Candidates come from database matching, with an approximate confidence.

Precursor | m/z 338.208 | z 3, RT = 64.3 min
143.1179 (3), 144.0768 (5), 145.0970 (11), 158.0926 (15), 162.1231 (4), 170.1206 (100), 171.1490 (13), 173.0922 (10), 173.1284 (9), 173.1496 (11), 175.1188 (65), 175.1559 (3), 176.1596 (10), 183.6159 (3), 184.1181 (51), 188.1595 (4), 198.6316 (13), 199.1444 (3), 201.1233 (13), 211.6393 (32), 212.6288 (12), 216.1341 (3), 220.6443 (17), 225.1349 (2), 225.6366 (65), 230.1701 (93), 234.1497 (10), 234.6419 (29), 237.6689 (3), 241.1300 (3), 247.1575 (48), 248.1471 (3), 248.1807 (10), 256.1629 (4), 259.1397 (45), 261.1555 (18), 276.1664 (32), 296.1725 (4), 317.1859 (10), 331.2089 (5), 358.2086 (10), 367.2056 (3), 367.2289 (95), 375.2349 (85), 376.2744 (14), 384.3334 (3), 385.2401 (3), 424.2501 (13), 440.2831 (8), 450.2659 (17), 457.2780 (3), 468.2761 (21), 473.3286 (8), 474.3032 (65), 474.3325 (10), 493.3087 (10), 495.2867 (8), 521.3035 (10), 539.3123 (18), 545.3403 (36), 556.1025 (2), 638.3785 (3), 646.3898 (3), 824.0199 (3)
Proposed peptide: (+229.16)-HTAVVTR
Confidence: 99%
Bonds covered: 6 of 6
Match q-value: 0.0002
Fragment ions:
143.1179 3 none
144.0768 5 none
145.0970 11 internal-TA-CO
158.0926 15 y1-NH3
162.1231 4 none
170.1206 100 none
171.1490 13 internal-VV-CO
173.0922 10 internal-TA
173.1284 9 internal-VT-CO
173.1496 11 none
175.1188 65 y1
175.1559 3 none
176.1596 10 none
183.6159 3 none
184.1181 51 b1++
188.1595 4 none
198.6316 13 none
199.1444 3 internal-VV
201.1233 13 internal-VT
211.6393 32 none
212.6288 12 none
216.1341 3 y6+++
220.6443 17 none
225.1349 2 none
225.6366 65 b2-H2O++
230.1701 93 cleaved tag
234.1497 10 none
234.6419 29 b2++
237.6689 3 none
241.1300 3 none
247.1575 48 none
248.1471 3 none
248.1807 10 none
256.1629 4 none
259.1397 45 y2-NH3
261.1555 18 b3-H2O++
276.1664 32 y2
296.1725 4 none
317.1859 10 none
331.2089 5 none
358.2086 10 y3-NH3
367.2056 3 none
367.2289 95 b1
375.2349 85 y3
376.2744 14 none
384.3334 3 none
385.2401 3 none
424.2501 13 none
440.2831 8 a2
450.2659 17 b2-H2O
457.2780 3 y4-NH3
468.2761 21 b2
473.3286 8 none
474.3032 65 y4
474.3325 10 none
493.3087 10 none
495.2867 8 none
521.3035 10 b3-H2O
539.3123 18 b3
545.3403 36 y5
556.1025 2 none
638.3785 3 b4
646.3898 3 y6
824.0199 3 none

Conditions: Derived from Homo sapiens. Conditions of this sample: material: lung tissue; clinical group: never-smoker lung adenocarcinoma without EGFR or ALK alteration; extract: tryptic peptides, high-pH reversed-phase fraction, global proteome; fraction: 10. The digest was prepared with trypsin. Setup: Q Exactive, HCD.